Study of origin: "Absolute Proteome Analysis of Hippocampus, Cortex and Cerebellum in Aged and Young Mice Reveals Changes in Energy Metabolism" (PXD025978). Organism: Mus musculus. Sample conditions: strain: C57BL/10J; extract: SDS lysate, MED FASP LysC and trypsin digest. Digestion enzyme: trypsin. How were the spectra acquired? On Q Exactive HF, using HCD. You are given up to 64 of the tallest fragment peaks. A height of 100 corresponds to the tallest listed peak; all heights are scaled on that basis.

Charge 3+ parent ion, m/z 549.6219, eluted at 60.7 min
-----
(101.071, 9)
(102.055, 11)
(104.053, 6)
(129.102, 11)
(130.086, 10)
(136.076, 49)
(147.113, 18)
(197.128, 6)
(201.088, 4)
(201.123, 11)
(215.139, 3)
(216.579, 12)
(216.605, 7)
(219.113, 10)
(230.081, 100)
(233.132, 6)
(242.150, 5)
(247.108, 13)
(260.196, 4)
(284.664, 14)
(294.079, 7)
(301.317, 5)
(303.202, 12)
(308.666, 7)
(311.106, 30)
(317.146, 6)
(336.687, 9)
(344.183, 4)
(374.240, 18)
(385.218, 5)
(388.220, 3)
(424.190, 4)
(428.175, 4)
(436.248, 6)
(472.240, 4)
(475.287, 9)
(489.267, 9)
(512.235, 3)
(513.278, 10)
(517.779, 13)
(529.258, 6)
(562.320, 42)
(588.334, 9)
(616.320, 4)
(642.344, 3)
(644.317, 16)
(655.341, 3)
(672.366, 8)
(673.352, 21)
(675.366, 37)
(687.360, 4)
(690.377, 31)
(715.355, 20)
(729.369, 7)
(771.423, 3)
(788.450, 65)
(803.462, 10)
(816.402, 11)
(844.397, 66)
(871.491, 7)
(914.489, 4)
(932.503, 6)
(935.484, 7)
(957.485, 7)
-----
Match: DIRQMAEIQSTAGVK
How sure: almost certain, 99%
Could also be: none in contention
Molecular formula: C68H119N21O24S
Calculated monoisotopic mass: 1645.8458 Da
Error: -1.1 ppm
Share of listed intensity explained: 45%
Backbone bonds with an ion: 11 of 14
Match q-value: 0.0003
Protein's organism: Mus musculus
Order not fixed by the main ion series: D1-R3, G13-V14
Peak identities: b7 = 844.397; y6 = 562.320; y7 = 690.377; y7-17 = 673.352; b6 = 715.355; y1 = 147.113; y4 = 374.240; b5 = 644.317; y3 = 303.202; y1-18 = 129.102; a7 = 816.402; a2 = 201.123; imm. E = 102.055; y8 = 803.462; b4 = 513.278; y1-17 = 130.086; imm. Q = 101.071; y5 = 475.287; y7-18^2+ = 336.687; y7-18 = 672.366; b8 = 957.485; y9 = 932.503; imm. M = 104.053; QST internal = 317.146; b3 = 385.218; a5 = 616.320; a6 = 687.360; y9-18 = 914.489